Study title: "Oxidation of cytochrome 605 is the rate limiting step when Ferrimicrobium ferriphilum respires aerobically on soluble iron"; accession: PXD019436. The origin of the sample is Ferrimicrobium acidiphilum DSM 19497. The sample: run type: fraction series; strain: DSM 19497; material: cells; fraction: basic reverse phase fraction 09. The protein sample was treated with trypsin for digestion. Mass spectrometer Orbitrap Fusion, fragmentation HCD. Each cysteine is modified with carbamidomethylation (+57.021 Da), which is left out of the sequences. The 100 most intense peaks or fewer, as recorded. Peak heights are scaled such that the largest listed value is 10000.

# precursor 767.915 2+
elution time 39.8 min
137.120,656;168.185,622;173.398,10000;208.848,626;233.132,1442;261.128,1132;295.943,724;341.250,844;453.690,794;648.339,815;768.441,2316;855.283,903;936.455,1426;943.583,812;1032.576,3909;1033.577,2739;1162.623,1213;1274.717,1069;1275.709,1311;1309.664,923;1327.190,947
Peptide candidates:
* M(ox)ILEPEELILYR | weak, 60%
Peaks accounted for:
y8: 1032.576
y10: 1274.717
b2: 261.128
a2: 233.132
y8 13C: 1033.577